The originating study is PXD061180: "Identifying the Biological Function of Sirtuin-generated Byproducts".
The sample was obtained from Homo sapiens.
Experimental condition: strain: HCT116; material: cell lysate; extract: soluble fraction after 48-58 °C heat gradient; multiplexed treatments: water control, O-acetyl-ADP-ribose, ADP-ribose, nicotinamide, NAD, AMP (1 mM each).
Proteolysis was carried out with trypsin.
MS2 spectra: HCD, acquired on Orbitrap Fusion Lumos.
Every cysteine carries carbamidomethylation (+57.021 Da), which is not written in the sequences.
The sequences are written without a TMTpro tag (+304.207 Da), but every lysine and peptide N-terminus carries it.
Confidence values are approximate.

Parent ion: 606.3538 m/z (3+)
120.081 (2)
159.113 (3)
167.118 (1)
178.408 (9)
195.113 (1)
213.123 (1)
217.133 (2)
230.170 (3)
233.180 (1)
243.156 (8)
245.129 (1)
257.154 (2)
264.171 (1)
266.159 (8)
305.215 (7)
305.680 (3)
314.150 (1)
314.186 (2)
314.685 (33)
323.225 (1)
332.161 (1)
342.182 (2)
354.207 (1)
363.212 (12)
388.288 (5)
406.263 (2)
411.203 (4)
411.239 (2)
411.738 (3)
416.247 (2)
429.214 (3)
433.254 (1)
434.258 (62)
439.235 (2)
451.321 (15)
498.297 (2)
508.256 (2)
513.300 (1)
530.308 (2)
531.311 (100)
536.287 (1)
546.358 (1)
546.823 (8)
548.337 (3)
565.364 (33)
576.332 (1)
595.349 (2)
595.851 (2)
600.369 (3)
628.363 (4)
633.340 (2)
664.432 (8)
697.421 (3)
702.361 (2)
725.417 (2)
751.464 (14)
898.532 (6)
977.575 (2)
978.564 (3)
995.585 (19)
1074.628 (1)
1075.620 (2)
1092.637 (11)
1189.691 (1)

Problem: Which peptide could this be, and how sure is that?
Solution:
1) EPPPPPFSVNK (99%)

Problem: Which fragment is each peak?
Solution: 451.321 -> y1+ +K, 565.364 -> y2+ +N, 664.432 -> y3+ +V, 751.464 -> y4+ +S, 898.532 -> y5+ +F, 995.585 -> y6+ +P, 498.297 -> y6++, 1092.637 -> y7+ +P, 546.823 -> y7++, 1189.691 -> y8+ +P, 595.349 -> y8++, 434.258 -> b1+ +E, 531.311 -> b2+ +P, 628.363 -> b3+ +P, 725.417 -> b4+ +P, 548.337 -> y2-NH3+, 977.575 -> y6-H2O+, 978.564 -> y6-NH3+, 1074.628 -> y7-H2O+, 1075.620 -> y7-NH3+, 513.300 -> b2-H2O+, 406.263 -> a1+, 600.369 -> a3+, 697.421 -> a4+, 167.118 -> int. PP-CO, 195.113 -> int. PP, 217.133 -> int. PF-CO, 245.129 -> int. PF, 314.150 -> int. PFS-H2O, 332.161 -> int. PFS, 342.182 -> int. PPF, 429.214 -> int. PPFS, 439.235 -> int. PPPF, 536.287 -> int. PPPPF, 633.340 -> int. PPPPPF, 120.081 -> Imm-F, 305.215 -> whole tag, 595.851 -> y8++ 13C

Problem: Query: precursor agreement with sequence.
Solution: The error is +0.9 ppm, given a calculated m/z of 606.3533.